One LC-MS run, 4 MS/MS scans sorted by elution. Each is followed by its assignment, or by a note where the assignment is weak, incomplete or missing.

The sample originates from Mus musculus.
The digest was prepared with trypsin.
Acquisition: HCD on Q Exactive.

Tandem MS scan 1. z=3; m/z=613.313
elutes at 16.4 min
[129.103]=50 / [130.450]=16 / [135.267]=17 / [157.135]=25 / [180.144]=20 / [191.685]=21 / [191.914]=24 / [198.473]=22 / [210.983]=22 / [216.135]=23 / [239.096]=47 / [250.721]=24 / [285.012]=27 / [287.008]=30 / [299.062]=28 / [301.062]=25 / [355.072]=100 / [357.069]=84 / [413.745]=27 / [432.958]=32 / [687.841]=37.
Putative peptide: no peptide assigned

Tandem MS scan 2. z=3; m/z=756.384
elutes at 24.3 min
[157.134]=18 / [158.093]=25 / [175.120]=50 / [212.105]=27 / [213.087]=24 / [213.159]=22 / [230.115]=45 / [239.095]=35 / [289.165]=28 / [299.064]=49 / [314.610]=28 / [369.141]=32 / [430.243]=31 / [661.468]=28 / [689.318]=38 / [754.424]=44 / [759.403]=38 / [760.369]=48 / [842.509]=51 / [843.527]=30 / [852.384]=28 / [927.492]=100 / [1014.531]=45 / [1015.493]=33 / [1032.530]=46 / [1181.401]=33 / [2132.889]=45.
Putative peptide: no confident match

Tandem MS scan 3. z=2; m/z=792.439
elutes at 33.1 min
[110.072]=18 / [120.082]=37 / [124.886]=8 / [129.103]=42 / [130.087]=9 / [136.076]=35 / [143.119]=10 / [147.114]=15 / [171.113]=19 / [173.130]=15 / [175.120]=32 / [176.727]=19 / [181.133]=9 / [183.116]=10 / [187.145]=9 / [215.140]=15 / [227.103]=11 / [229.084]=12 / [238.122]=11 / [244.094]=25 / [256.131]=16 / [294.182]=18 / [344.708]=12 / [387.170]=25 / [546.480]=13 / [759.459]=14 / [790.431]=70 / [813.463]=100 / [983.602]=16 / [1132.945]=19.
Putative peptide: unidentified

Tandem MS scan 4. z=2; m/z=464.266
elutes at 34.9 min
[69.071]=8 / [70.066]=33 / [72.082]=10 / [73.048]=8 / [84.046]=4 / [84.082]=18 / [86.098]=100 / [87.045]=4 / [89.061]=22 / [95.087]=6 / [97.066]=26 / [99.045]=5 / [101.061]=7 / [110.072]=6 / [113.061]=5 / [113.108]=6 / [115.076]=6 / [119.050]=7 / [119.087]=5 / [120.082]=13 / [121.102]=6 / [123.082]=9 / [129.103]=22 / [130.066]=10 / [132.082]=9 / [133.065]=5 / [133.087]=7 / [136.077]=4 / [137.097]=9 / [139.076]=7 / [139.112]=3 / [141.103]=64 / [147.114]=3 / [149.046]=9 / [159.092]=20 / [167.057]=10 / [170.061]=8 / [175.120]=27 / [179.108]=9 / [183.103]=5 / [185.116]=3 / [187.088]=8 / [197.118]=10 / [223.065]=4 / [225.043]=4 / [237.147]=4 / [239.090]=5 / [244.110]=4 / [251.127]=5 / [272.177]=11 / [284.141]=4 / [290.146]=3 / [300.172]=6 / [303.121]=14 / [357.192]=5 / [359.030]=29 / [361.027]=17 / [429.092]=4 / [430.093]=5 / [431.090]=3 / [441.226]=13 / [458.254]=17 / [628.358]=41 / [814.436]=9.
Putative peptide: IWGIPWR - very likely
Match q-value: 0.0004
Ion assignments: 70.066 [imm(P)], 86.098 [imm(L/I)], 159.092 [imm(W)], 175.120 [y(1)], 272.177 [a(2)], 300.172 [b(2)], 357.192 [b(3)], 441.226 [y(3)-NH3], 458.254 [y(3)], 628.358 [y(5)], 814.436 [y(6)]